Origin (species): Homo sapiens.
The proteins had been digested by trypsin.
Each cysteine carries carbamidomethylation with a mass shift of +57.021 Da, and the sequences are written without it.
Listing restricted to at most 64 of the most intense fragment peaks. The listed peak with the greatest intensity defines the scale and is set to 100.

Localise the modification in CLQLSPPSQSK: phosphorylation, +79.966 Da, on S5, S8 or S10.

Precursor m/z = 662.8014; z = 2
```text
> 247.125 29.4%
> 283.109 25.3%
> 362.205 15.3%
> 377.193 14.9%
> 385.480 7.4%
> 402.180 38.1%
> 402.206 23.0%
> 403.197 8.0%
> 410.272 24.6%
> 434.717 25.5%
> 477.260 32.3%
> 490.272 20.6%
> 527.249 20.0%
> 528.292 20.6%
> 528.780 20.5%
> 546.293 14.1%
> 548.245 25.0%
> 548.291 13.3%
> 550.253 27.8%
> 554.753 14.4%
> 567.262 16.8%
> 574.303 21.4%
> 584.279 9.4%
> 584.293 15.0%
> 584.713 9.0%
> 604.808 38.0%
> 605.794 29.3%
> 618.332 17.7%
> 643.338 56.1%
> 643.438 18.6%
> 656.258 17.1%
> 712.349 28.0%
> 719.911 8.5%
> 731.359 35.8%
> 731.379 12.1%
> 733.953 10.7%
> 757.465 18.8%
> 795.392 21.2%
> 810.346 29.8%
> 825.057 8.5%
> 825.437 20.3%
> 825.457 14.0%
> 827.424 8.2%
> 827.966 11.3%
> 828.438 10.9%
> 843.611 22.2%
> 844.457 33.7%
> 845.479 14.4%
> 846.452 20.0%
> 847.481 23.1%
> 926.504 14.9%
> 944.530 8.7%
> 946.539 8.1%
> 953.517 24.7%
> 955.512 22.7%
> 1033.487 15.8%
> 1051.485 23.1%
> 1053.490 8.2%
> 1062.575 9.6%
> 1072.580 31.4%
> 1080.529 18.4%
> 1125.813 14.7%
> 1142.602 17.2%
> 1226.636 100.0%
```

S5, not S8, is consistent with y5 at 546.293 and y6 at 643.338. Modification at S5 explains y3 at 362.205, y5 at 546.293 and y6 at 643.338; modification at S10 does not. The residue carrying it is S5: CLQLS(+79.97)PPSQSK.

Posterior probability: 0.99
Peak identities: 362.21 [y3] | 402.18 [b3] | 477.26 [y9-H3PO4^2] | 546.29 [y5] | 584.29 [b5-H3PO4] | 643.34 [y6] | 712.35 [y7-H3PO4] | 810.35 [y7] | 825.44 [y8-H3PO4] | 953.52 [y9-H3PO4] | 1033.49 [y9-H2O] | 1051.49 [y9] | 1080.53 [b10-H3PO4]